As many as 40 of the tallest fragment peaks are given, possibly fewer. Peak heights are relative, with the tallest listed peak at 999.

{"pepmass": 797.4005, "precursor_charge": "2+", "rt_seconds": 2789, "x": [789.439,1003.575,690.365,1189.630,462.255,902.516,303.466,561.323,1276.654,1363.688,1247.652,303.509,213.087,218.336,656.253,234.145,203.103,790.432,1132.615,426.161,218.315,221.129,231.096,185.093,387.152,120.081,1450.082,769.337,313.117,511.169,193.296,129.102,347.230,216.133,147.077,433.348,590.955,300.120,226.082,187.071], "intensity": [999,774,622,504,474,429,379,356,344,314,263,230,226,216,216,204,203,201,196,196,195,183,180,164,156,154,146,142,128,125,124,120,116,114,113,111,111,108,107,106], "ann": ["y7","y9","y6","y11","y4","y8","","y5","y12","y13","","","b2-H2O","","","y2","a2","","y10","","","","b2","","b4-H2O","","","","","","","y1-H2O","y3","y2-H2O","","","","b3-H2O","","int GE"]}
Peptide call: ETSSGETIVEVDLSK [0.99]
Modified residues: none
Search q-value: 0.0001
Order not shown by the fragments: E1-T2, S14-K15

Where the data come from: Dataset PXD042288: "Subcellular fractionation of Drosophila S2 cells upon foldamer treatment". Sample: Drosophila melanogaster. Conditions of this sample: material: cultured cells; medium: Schneider's Drosophila medium; time: 48 h. The digest was prepared with trypsin. Acquired on Q Exactive HF with HCD.